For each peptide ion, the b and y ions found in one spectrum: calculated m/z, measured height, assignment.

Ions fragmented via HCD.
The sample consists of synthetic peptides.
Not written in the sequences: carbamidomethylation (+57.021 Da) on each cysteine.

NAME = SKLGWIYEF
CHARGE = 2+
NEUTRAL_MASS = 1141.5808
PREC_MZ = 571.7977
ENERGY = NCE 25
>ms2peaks
166.086/1.000 [y1]
977.509/0.840 [b8]
848.466/0.520 [b7]
572.319/0.450 [b5]
685.403/0.420 [b6]
216.134/0.270 [b2]
458.192/0.160 [y3]
295.129/0.140 [y2]
489.258/0.130 [b8++]
927.461/0.110 [y7]
329.218/0.070 [b3]
386.240/0.060 [b4]

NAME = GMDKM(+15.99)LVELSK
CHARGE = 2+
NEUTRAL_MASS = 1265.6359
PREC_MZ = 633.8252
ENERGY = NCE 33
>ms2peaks
234.145/1.000 [y2]
147.113/0.483 [y1]
476.271/0.449 [y4]
347.229/0.416 [y3]
688.424/0.382 [y6]
835.459/0.326 [y7]
539.794/0.303 [y9++]
575.340/0.281 [y5]
482.281/0.247 [y8++]
920.422/0.247 [b8]
692.311/0.191 [b6]
189.069/0.169 [b2]
791.379/0.169 [b7]
1078.581/0.169 [y9]
432.191/0.135 [b4]
579.227/0.101 [b5]
605.315/0.101 [y10++]
304.096/0.090 [b3]
963.554/0.090 [y8]
1033.506/0.090 [b9]
460.714/0.045 [b8++]
560.772/0.045 [b10++]
1120.538/0.034 [b10]

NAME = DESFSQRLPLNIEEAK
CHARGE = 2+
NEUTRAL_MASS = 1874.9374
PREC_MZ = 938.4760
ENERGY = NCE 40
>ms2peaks
218.150/1.000 [y2]
147.113/0.900 [y1]
245.077/0.820 [b2]
850.369/0.780 [b7]
1287.633/0.520 [b11]
332.109/0.430 [b3]
963.453/0.410 [b8]
1173.590/0.250 [b10]
476.235/0.240 [y4]
347.193/0.210 [y3]
530.757/0.140 [b9++]
913.499/0.110 [y8]
589.319/0.080 [y5]
703.362/0.070 [y6]
479.177/0.060 [b4]
482.230/0.050 [b8++]
566.209/0.050 [b5]
587.299/0.050 [b10++]
1182.684/0.050 [y10]
644.320/0.040 [b11++]
816.446/0.040 [y7]
1400.717/0.040 [b12]
700.862/0.030 [b12++]

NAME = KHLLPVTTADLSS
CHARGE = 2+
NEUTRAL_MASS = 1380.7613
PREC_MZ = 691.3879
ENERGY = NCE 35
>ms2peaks
492.329/1.000 [b4]
1076.610/0.840 [b10]
193.082/0.530 [y2]
379.245/0.470 [b3]
538.809/0.350 [b10++]
266.161/0.280 [b2]
688.450/0.280 [b6]
789.498/0.190 [b7]
1189.694/0.140 [b11]
106.050/0.110 [y1]
961.583/0.100 [b9]
445.777/0.080 [b8++]
890.546/0.070 [b8]
306.166/0.050 [y3]
344.729/0.040 [b6++]
395.253/0.040 [b7++]
481.295/0.040 [b9++]
595.351/0.040 [b11++]

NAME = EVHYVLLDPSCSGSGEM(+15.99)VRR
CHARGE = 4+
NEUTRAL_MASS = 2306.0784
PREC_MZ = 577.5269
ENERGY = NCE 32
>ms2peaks
577.756/1.000 [y10++]
669.798/0.785 [y12++]
446.868/0.548 [y12+++]
741.393/0.516 [b6]
621.272/0.452 [y11++]
628.309/0.376 [b5]
497.740/0.290 [y9++]
529.241/0.237 [b4]
366.177/0.215 [b3]
969.504/0.194 [b8]
727.312/0.129 [y13++]
175.119/0.118 [y1]
454.224/0.118 [y8++]
854.477/0.118 [b7]
229.118/0.086 [b2]
425.714/0.032 [y7++]

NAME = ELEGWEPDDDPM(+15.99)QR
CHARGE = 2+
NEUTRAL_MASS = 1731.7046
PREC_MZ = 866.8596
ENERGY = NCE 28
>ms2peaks
989.399/1.000 [y8]
547.266/0.300 [y4]
1118.442/0.290 [y9]
744.320/0.150 [b6]
615.277/0.100 [b5]
495.203/0.090 [y8++]
662.293/0.080 [y5]
243.134/0.070 [b2]
1361.543/0.070 [y11]
777.320/0.050 [y6]
372.177/0.040 [b3]
429.198/0.040 [b4]
745.796/0.040 [y12++]
1304.521/0.040 [y10]
892.346/0.030 [y7]
175.119/0.020 [y1]
303.178/0.010 [y2]
681.275/0.010 [y11++]
1490.585/0.010 [y12]

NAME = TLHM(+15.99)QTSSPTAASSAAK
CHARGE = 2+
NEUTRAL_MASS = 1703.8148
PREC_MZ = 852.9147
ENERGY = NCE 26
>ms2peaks
745.849/1.000 [y15++]
352.198/0.230 [b3]
803.426/0.160 [y9]
1078.537/0.160 [y12]
1353.631/0.160 [y14]
977.490/0.140 [y11]
1206.596/0.140 [y13]
890.458/0.110 [y10]
627.292/0.100 [b5]
499.233/0.090 [b4]
728.340/0.080 [b6]
902.404/0.070 [b8]
218.150/0.030 [y2]
463.251/0.030 [y5]
677.319/0.030 [y14++]
779.862/0.030 [b16++]
802.391/0.030 [y16++]
815.372/0.030 [b7]
289.187/0.020 [y3]
376.219/0.020 [y4]
534.288/0.020 [y6]
605.325/0.020 [y7]
147.113/0.010 [y1]

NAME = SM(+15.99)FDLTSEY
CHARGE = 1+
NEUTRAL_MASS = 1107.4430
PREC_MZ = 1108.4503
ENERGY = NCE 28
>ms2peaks
497.170/1.000 [b4]
235.075/0.580 [b2]
610.254/0.390 [b5]
711.302/0.330 [b6]
382.143/0.160 [b3]
798.334/0.090 [b7]
927.376/0.080 [b8]
499.203/0.060 [y4]
398.156/0.050 [y3]
612.288/0.050 [y5]
874.383/0.040 [y7]
311.124/0.030 [y2]
182.081/0.010 [y1]

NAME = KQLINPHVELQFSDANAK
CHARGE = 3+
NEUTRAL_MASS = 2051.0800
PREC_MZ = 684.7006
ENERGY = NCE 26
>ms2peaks
898.471/1.000 [y16++]
530.301/0.911 [b9++]
962.500/0.911 [y17++]
416.245/0.803 [b7++]
752.357/0.714 [y7]
1122.543/0.625 [y10]
650.872/0.607 [b11++]
728.365/0.589 [y13++]
465.780/0.554 [b8++]
586.843/0.536 [b10++]
880.416/0.464 [y8]
993.500/0.411 [y9]
605.289/0.393 [y6]
403.230/0.375 [y4]
841.928/0.375 [y15++]
1221.611/0.321 [y11]
679.839/0.286 [y12++]
724.406/0.268 [b12++]
953.495/0.268 [b17++]
785.386/0.250 [y14++]
825.436/0.250 [b14++]
831.484/0.196 [b7]
597.372/0.179 [b5]
218.150/0.161 [y2]
147.113/0.143 [y1]
257.161/0.125 [b2]
483.329/0.125 [b4]
370.245/0.107 [b3]
518.257/0.107 [y5]
917.976/0.107 [b16++]
332.193/0.089 [y3]
860.954/0.089 [b15++]
694.425/0.071 [b6]
767.922/0.071 [b13++]
611.309/0.054 [y11++]
930.552/0.054 [b8]
1172.679/0.054 [b10]
1455.723/0.054 [y13]
440.712/0.036 [y8++]
497.254/0.036 [y9++]
1059.595/0.036 [b9]

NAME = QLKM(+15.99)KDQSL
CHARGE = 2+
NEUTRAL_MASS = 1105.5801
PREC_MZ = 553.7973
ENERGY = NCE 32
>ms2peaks
219.134/1.000 [y2]
865.445/1.000 [y7]
488.250/0.750 [b8++]
433.226/0.600 [y7++]
590.314/0.550 [y5]
132.102/0.500 [y1]
737.350/0.500 [y6]
242.150/0.350 [b2]
462.219/0.350 [y4]
380.705/0.300 [b6++]
489.768/0.250 [y8++]
347.193/0.200 [y3]
517.280/0.200 [b4]
760.402/0.200 [b6]
444.734/0.100 [b7++]
978.529/0.100 [y8]
370.245/0.050 [b3]
888.461/0.050 [b7]
975.493/0.050 [b8]

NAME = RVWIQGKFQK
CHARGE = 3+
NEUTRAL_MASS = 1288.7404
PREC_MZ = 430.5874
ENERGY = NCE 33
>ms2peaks
442.256/1.000 [b3]
555.340/0.380 [b4]
256.177/0.220 [b2]
607.356/0.220 [y5]
422.240/0.200 [y3]
147.113/0.120 [y1]
221.632/0.110 [b3++]
275.171/0.090 [y2]
683.399/0.060 [b5]
735.415/0.060 [y6]
508.295/0.050 [b8++]
740.420/0.050 [b6]
550.335/0.040 [y4]
304.182/0.020 [y5++]
868.515/0.020 [b7]
848.499/0.010 [y7]